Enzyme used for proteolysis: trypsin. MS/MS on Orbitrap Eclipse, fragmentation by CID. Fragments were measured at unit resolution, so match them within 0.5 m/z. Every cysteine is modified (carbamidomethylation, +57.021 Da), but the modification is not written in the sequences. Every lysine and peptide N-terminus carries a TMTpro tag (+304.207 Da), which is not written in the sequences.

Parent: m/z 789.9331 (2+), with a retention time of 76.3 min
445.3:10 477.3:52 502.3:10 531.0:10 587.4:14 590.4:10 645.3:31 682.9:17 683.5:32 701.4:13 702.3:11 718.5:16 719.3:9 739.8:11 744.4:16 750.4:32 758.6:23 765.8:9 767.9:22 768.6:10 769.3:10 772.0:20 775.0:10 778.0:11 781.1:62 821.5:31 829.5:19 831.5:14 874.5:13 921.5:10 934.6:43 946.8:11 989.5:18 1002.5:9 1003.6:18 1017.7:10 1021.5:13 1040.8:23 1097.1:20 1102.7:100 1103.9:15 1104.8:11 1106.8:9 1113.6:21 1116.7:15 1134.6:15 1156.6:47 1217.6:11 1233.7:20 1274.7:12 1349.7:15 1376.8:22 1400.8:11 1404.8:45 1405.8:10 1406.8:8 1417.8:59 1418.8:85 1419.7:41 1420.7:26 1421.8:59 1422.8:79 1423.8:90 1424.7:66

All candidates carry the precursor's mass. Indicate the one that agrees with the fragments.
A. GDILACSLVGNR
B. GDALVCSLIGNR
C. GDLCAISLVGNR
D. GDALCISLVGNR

Answer: C
Series b and y, matched ions: 12 for A, 5 for B, 16 for C and 12 for D.

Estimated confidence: 99%
Assigned peaks:
445.3	y4
645.3	y6
758.6	y7
829.5	y8
989.5	y9
1102.7	y10
1217.6	y11
477.3	b2
590.4	b3
750.4	b4
821.5	b5
934.6	b6
1021.5	b7
1134.6	b8
1233.7	b9
1404.8	b11
1003.6	b7-H2O
1116.7	b8-H2O
1376.8	a11
781.1	p-H2O^2
1405.8	b11 13C